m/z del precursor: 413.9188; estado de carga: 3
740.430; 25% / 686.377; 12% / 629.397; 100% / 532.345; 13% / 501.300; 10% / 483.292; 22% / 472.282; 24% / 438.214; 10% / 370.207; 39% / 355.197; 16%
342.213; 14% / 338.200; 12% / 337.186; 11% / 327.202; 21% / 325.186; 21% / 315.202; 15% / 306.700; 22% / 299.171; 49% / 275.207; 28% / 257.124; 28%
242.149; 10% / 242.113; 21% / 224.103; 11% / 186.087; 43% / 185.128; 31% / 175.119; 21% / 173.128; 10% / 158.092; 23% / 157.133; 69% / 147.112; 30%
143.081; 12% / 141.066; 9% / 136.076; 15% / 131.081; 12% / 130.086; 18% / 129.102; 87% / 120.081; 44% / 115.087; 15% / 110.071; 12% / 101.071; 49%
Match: LANALQPGSIKK
ID confidence: 99%
PTMs: none
Matched intensity: 72%
Bond coverage: 8 of 11
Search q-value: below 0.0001
Protein: Transgelin (Chd64, Q9VZI1)
Organism: Drosophila melanogaster
Precursor neutral mass: 1238.735 Da
Order taken from the database: L1-A2, G8-I10
Peak annotations:
m/z 147.112: y1
m/z 275.207: y2
m/z 532.345: y5
m/z 629.397: y6
m/z 315.202: y6^2+
m/z 185.128: b2
m/z 299.171: b3
m/z 370.207: b4
m/z 483.292: b5
m/z 129.102: y1-H2O
m/z 130.086: y1-NH3
m/z 740.430: y7-NH3
m/z 157.133: a2
m/z 342.213: a4
m/z 158.092: internal AN-CO
m/z 186.087: internal AN
m/z 224.103: internal PGS-H2O
m/z 242.113: internal PGS
m/z 242.149: internal LQ
m/z 257.124: internal ANA
m/z 355.197: internal PGSI
m/z 101.071: Q immonium

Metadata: Sample origin: Drosophila melanogaster. Proteolysis was carried out with trypsin. Note that the data were acquired on Q Exactive with HCD fragmentation.